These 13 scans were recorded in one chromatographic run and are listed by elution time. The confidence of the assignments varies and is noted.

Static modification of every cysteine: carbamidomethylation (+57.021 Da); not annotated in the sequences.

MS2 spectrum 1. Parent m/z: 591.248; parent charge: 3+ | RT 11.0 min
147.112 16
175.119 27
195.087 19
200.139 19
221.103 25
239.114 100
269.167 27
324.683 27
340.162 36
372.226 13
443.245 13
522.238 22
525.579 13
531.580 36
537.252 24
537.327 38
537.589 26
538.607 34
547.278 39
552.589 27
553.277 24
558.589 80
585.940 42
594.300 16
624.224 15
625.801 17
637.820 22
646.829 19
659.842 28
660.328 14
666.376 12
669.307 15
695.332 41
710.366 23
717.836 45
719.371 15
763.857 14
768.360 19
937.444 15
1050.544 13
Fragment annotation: parent-98^3 = 558.589; y12-98^2 = 695.332; y4 = 537.327; y4^2 = 269.167; y1 = 175.119; y5-18^2 = 324.683; b2-64 = 221.103; y11-98^2 = 637.820; y10-98^2 = 594.300; y8-98 = 937.444; b5 = 624.224; y13-98^2 = 763.857; y9-98 = 1050.544; y5 = 666.376
Best hit: M(ox)HDSHLSS(ph)DEPKHR
Probability correct: 50%
Could also be: M(ox)HDSHLS(ph)SDEPKHR (prob. 45%)
The fragments leave the site open.
Protein's organism: Mus musculus

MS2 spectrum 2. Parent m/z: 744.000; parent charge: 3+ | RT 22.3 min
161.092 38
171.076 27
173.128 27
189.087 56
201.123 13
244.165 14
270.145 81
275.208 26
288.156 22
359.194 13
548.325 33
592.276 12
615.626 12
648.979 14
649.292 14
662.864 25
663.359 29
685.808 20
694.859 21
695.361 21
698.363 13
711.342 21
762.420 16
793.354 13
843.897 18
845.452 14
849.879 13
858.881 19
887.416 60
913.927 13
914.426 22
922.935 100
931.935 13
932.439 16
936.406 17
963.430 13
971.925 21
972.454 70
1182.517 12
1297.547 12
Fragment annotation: y15-98^2 = 922.935; b3-18 = 270.145; y14-98^2 = 887.416; b2 = 189.087; a2 = 161.092; y4 = 548.325; y5 = 663.359; b2-18 = 171.076; int. TV-28 = 173.128; y2 = 275.208; b3 = 288.156; y15^2 = 971.925; parent-98^3 = 711.342; b12-98^2 = 685.808; y13-98^2 = 843.897; y14^2 = 936.406; y6 = 762.420; y7-98 = 845.452; y11-98^2 = 698.363; b4 = 359.194; int. TV = 201.123; y9-18 = 1182.517
Best hit: STVASCMHRQET(ph)VDCLKK
Probability correct: 99%
Could also be: none
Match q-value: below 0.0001 | Protein's organism: Mus musculus | Order taken from the database: S1-T2, S5-T12, C15-L16

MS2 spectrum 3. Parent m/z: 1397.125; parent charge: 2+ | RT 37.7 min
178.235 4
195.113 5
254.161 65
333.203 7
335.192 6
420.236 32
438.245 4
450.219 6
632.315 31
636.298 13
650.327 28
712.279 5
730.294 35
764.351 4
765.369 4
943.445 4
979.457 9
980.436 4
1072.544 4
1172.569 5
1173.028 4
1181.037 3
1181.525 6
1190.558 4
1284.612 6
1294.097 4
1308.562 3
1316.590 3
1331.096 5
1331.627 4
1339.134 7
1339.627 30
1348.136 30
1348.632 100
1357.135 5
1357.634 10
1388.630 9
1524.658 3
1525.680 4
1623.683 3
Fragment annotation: b2 = 254.161; b6 = 730.294; b4-98 = 420.236; b6-98 = 632.315; parent-98^2 = 1348.136; b12-17 = 1339.627; y5 = 636.298; y8 = 979.457; parent-17^2 = 1388.630; b3-18 = 333.203; y4 = 450.219; y3 = 335.192; b6-18 = 712.279; int. PP = 195.113; y21-98^2 = 1173.028; b10-98 = 1072.544; y6 = 764.351; y13 = 1524.658; b21-98^2 = 1181.037; y11 = 1308.562; y14 = 1623.683
Best hit: RPPS(ph)PDPNTKVSEEAESQQWDTSK
Probability correct: 95%
Could also be: none
Protein's organism: Mus musculus | Order taken from the database: R1-P2, P3-D6, P7-K10, S12-E13, E14-E16, S17-Q18, T22-K24

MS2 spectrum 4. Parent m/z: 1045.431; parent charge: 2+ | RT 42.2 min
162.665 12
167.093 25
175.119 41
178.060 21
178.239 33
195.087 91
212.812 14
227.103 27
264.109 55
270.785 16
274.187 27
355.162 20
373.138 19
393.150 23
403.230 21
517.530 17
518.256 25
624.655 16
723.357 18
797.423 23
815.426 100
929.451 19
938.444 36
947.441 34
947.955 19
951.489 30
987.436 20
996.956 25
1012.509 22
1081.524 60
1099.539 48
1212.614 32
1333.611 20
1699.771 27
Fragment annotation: y7 = 815.426; b2 = 195.087; b3-98 = 264.109; y10-98 = 1099.539; y1 = 175.119; y11-98 = 1212.614; y2 = 274.187; a2 = 167.093; y4 = 518.256; b4-98 = 393.150; y9-98 = 1012.509; y3 = 403.230
Best hit: GHS(ph)ETSTLSS(ph)QPSIDEVR
Probability correct: 40%
Could also be: GHSETS(ph)TLSS(ph)QPSIDEVR (prob. 20%); GHSET(ph)STLSS(ph)QPSIDEVR (prob. 15%); GHSETST(ph)LSS(ph)QPSIDEVR (prob. 10%)
The fragments leave the site open.

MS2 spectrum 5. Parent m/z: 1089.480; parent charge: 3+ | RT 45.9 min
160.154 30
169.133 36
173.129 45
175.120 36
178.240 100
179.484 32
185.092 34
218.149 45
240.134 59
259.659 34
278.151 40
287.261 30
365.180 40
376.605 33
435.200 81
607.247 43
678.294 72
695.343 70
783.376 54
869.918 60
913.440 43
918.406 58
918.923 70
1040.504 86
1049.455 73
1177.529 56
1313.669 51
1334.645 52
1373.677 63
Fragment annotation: y4 = 435.200; y10 = 1049.455; y7 = 678.294; y13 = 1373.677; b2-18 = 240.134; y17^2 = 918.406; y11 = 1177.529; y2 = 218.149; y6 = 607.247
Best hit: EKS(ph)PPDQSAVPNTPPST(ph)PVKLEEAGDGCAK
Probability correct: 25%
Could also be: EKSPPDQSAVPNT(ph)PPST(ph)PVKLEEAGDGCAK (prob. 20%); EKSPPDQS(ph)AVPNTPPST(ph)PVKLEEAGDGCAK (prob. 15%); EKS(ph)PPDQSAVPNTPPS(ph)TPVKLEEAGDGCAK (prob. 10%); something unlisted (prob. 30%)
The fragments leave the site open.

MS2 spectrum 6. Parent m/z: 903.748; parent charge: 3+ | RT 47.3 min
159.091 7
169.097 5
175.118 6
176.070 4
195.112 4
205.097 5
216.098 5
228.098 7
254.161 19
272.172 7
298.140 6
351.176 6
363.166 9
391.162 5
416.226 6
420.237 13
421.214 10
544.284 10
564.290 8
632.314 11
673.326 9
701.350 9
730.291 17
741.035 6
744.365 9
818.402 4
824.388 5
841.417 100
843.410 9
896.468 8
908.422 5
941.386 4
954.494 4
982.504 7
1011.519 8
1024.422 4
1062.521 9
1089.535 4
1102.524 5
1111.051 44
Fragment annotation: y21^2 = 1111.051; y10^2 = 544.284; y6 = 701.350; y20^2 = 1062.521; y17^2 = 896.468; y5 = 564.290; b3-98 = 228.098; y19^2 = 982.504; y6^2 = 351.176; y1 = 175.118; int. APE = 298.140; y21-17^2 = 1102.524; b4-98 = 391.162
Best hit: S(ph)ASYPCATPRPGAPETTALHGGFQR
Probability correct: 50%
Could also be: SAS(ph)YPCATPRPGAPETTALHGGFQR (prob. 35%)
The fragments leave the site open.
Protein's organism: Mus musculus

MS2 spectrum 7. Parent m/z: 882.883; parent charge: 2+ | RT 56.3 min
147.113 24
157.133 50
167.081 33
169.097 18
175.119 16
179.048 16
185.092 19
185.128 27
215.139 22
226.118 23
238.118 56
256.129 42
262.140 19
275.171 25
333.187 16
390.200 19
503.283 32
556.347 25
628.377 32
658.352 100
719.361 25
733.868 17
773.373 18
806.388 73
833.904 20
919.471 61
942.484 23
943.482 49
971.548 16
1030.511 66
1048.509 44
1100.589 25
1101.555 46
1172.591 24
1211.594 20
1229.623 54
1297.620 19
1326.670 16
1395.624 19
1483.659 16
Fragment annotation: y7 = 806.388; y9-18 = 1030.511; y8 = 919.471; a2 = 157.133; y9 = 1048.509; y4 = 503.283; b2 = 185.128; y6 = 719.361; y1 = 147.113; parent-98^2 = 833.904; y12-98 = 1395.624; y2 = 262.140; y3 = 390.200
Best hit: ALSDS(ph)YELSTDLQDK
Probability correct: 60%
Could also be: ALS(ph)DSYELSTDLQDK (prob. 35%)
The fragments leave the site open.
Protein's organism: Mus musculus

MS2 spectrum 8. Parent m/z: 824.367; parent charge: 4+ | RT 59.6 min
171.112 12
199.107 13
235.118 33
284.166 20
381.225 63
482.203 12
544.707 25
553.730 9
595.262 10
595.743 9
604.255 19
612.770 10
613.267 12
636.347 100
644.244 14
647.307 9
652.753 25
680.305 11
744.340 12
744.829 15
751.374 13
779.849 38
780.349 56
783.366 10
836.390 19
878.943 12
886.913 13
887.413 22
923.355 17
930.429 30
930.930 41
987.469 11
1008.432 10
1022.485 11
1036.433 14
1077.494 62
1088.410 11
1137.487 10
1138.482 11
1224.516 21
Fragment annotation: y6 = 636.347; y3 = 381.225; y10 = 1077.494; y15^2 M+1 = 780.349; y18^2 M+1 = 930.930; y15^2 = 779.849; int. HP = 235.118; y18^2 = 930.429; b11-18^2 = 652.753; b9^2 = 544.707; y17^2 M+1 = 887.413; b11-98 = 1224.516; y16^2 = 836.390; int. PS(ph)ELH = 644.244; b2 = 199.107; y7 = 751.374; y17^2 = 886.913; a2 = 171.112; b11-98^2 M+1 = 613.267; b10-98 M+1 = 1138.482; b9 = 1088.410; b11-98^2 = 612.770; b10-98 = 1137.487; b6-98 = 647.307
Best hit: TPS(ph)ELHNDNFSLSTIAEGSHPNDDPSAPHK
Probability correct: 65%
Could also be: T(ph)PSELHNDNFSLSTIAEGSHPNDDPSAPHK (prob. 15%); TPSELHNDNFS(ph)LSTIAEGSHPNDDPSAPHK (prob. 5%)
The fragments leave the site open.
Protein's organism: Mus musculus

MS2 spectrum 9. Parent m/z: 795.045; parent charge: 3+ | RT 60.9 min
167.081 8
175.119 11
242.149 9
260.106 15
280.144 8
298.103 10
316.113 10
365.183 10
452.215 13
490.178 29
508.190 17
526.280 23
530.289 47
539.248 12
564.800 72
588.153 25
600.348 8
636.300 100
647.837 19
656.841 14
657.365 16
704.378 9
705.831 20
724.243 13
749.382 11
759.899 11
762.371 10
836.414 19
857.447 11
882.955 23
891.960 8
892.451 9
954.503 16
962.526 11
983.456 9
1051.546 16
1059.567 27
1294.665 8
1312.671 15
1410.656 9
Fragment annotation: y11^2 = 526.280; y10 = 954.503; y11 = 1051.546; b2 = 260.106; y9 = 857.447; y1 = 175.119; parent-98^3 = 762.371; y6 = 600.348; y20-98^2 = 891.960
Best hit: VCVGSPPGPGLGSS(ph)PPGAEGAPSLR
Probability correct: 60%
Could also be: VCVGSPPGPGLGS(ph)SPPGAEGAPSLR (prob. 15%); VCVGS(ph)PPGPGLGSSPPGAEGAPSLR (prob. 15%)
The fragments leave the site open.
Protein's organism: Mus musculus

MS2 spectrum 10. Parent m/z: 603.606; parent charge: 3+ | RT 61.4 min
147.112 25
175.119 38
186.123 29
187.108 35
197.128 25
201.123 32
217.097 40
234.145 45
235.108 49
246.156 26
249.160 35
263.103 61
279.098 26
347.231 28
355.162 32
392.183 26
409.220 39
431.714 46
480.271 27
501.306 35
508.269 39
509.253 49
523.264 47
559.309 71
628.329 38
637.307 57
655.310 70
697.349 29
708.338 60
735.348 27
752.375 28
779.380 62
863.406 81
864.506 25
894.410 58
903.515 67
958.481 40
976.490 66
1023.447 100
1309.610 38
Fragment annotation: y5 = 559.309; b2 = 263.103; a2 = 235.108; y2 = 234.145; y9-98 = 958.481; y6-98 = 628.329; y3 = 347.231; int. DLY = 392.183; y1 = 147.112
Best hit: FDLYDVDSKS(ph)PDLSK
Probability correct: 90%
Could also be: FDLYDVDS(ph)KSPDLSK (prob. 5%)
The fragments leave the site open.
Protein's organism: Mus musculus | Order taken from the database: F1-D2, L3-S10, P11-D12
Likely co-fragmented peptide: QLFHPEQLITGKEDAANNYAR (4+), giving y1 = 175.119; y2 = 246.156; y3 = 409.220; y4 = 523.264; y5 = 637.307; y6 = 708.338; b6 = 752.375; y7 = 779.380; y8 = 894.410; y9 = 1023.447; y12 = 1309.610

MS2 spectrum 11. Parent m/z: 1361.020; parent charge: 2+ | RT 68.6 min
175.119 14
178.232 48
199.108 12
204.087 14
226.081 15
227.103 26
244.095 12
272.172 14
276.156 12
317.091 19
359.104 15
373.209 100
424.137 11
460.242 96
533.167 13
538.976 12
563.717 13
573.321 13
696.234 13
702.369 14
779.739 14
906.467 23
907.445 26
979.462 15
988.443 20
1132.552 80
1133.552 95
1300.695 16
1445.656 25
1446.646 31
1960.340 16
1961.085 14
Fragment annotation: y3 = 373.209; y4 = 460.242; y10 M+1 = 1133.552; y10 = 1132.552; y13-17 = 1446.646; int. PE = 227.103; y13-18 = 1445.656; y8 = 906.467; b3-98 = 317.091; y6 = 702.369; y5 = 573.321; b5-98 = 533.167; b6-98 = 696.234; y2 = 276.156; int. PE-28 = 199.108
Best hit: S(ph)SCSEYS(ph)PSIESDPEGFEISPEK
Probability correct: 20%
Could also be: SSCS(ph)EYS(ph)PSIESDPEGFEISPEK (prob. 20%); SS(ph)CSEYS(ph)PSIESDPEGFEISPEK (prob. 20%); SSCSEYS(ph)PS(ph)IESDPEGFEISPEK (prob. 10%); something unlisted (prob. 30%)
The fragments leave the site open.

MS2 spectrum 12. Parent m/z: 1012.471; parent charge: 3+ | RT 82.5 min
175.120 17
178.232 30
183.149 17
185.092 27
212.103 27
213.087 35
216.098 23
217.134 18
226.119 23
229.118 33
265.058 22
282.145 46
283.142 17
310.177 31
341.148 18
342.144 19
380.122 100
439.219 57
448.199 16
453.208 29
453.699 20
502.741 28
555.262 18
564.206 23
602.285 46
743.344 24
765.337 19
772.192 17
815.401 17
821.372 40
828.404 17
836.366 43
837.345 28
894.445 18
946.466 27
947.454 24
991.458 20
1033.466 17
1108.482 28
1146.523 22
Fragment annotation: y3 = 380.122; b4 = 439.219; y3-98 = 282.145; b5 = 602.285; b7 = 836.366; int. VE = 229.118; b3 = 310.177; b10 = 1108.482; y2-98 = 185.092; int. SQ = 216.098; y5 = 564.206; int. PGA = 226.119; y2-18 = 265.058; b6 = 765.337; y17-98^2 = 815.401; b9-18 = 1033.466
Best hit: (pyro)-QVVEYYASQGISPGAPRPSTPAMTPSPS(ph)P
Probability correct: 90%
Could also be: none
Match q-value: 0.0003 | Protein's organism: Mus musculus | Order taken from the database: Q1-V3, S8-G10, I11-T24, P25-S26, P27-P29

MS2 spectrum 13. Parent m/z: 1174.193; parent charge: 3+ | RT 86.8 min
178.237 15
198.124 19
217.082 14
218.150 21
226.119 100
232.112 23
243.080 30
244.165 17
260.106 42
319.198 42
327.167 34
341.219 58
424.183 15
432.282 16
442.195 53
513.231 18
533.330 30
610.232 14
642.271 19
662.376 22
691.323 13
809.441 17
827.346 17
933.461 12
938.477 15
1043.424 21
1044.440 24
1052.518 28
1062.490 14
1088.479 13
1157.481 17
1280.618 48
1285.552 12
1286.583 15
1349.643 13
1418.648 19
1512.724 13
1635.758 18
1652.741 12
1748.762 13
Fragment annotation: int. PQTD = 442.195; y11 = 1280.618; b2 = 260.106; y3 = 319.198; int. PQT = 327.167; y5 = 533.330; y9 = 1052.518; a2 = 232.112; y6 = 662.376; y2 = 218.150; int. PQTDAE = 642.271; int. PQTDA = 513.231; y7 = 809.441; y4 = 432.282; y8 = 938.477; y12-98 = 1349.643; y15-98 = 1652.741
Best hit: VCPQTDAENATDNKLISESS(ph)PMNEFETLTAK
Probability correct: 80%
Could also be: VCPQTDAENATDNKLISES(ph)SPMNEFETLTAK (prob. 5%); something unlisted (prob. 15%)
The fragments leave the site open.
Protein's organism: Mus musculus

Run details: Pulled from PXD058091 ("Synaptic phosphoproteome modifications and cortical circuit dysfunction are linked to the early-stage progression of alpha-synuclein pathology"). Organism of origin: Mus musculus. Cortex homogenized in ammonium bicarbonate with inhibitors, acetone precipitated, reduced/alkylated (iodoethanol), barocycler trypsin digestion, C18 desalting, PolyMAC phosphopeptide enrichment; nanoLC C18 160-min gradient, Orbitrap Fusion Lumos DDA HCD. Experimental condition: strain: C57; material: sensorimotor cortex homogenate; treatment: monomeric alpha-synuclein (control); time: 3 months post-injection; extract: phosphopeptide enrichment (PolyMAC). The digesting enzyme was trypsin. The instrument in this experiment was Orbitrap Fusion Lumos; ions were fragmented by HCD.